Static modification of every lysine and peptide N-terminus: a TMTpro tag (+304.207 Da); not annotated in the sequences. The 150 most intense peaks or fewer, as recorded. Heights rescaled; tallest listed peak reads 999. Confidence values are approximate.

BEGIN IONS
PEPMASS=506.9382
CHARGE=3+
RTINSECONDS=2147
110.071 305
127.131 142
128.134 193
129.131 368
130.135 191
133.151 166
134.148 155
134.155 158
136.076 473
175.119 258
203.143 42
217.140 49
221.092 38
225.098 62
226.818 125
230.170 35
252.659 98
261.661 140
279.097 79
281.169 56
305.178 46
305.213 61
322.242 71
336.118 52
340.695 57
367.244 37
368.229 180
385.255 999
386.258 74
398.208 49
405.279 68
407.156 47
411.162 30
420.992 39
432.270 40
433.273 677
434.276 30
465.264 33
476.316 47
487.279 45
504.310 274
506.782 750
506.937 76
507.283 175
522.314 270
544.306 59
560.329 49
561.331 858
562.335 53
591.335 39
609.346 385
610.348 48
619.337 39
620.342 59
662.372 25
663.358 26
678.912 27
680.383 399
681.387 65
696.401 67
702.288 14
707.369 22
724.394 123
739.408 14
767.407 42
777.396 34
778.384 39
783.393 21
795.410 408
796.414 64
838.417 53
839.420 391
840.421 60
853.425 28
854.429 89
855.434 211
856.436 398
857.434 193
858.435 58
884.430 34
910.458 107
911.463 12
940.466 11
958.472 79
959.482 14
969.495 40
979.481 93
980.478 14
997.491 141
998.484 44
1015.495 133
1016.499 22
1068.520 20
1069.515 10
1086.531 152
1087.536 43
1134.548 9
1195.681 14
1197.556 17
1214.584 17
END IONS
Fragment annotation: 175.119 [y1 +R] | 385.255 [y3 +PL] | 522.314 [y4 +H] | 261.661 [y4(2+)] | 609.346 [y5 +S] | 305.178 [y5(2+)] | 680.383 [y6 +A] | 340.695 [y6(2+)] | 795.410 [y7 +D] | 398.208 [y7(2+)] | 958.472 [y8 +Y] | 1015.495 [y9 +G] | 1086.531 [y10 +A] | 433.273 [b1 +Q] | 504.310 [b2 +A] | 561.331 [b3 +G] | 724.394 [b4 +Y] | 839.420 [b5 +D] | 910.458 [b6 +A] | 997.491 [b7 +S] | 1134.548 [b8 +H] | 367.244 [y3-H2O] | 368.229 [y3-NH3] | 591.335 [y5-H2O] | 662.372 [y6-H2O] | 663.358 [y6-NH3] | 777.396 [y7-H2O] | 778.384 [y7-NH3] | 940.466 [y8-H2O] | 1068.520 [y10-H2O] | 487.279 [b2-NH3] | 544.306 [b3-NH3] | 707.369 [b4-NH3] | 979.481 [b7-H2O] | 1214.584 [b9-NH3] | 405.279 [a1] | 476.316 [a2] | 696.401 [a4] | 969.495 [a7] | 506.937 [precursor(3+)] | 221.092 [int(GY)] | 225.098 [int(SH)] | 279.097 [int(YD)] | 336.118 [int(GYD)] | 407.156 [int(AGYD)] | 411.162 [int(DASH)] | 110.071 [H immonium] | 136.076 [Y immonium] | 305.213 [intact tag] | 127.131 [tag reporter] | 128.134 [tag reporter] | 129.131 [tag reporter] | 130.135 [tag reporter] | 133.151 [tag reporter] | 134.148 [tag reporter] | 134.155 [tag reporter] | 386.258 [y3 13C] | 434.276 [b1 13C] | 562.335 [b3 13C] | 610.348 [y5 13C] | 681.387 [y6 13C] | 796.414 [y7 13C] | 840.421 [b5 13C] | 911.463 [b6 13C] | 959.482 [y8 13C] | 980.478 [b7-H2O 13C] | 1016.499 [y9 13C] | 1069.515 [y10-H2O 13C] | 1087.536 [y10 13C]
Peptide matches:
  QAGYDASHPLR	99%
Molecular formula: C60[13C]7H104N18[15N]2O20 | Mass error: +1.1 ppm | Explained intensity: 77% | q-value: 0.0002 | Observed mass: 1517.793 Da | Residues the ladder does not order: P9-L10

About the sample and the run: Protease used: trypsin. The instrument was Orbitrap Fusion Lumos.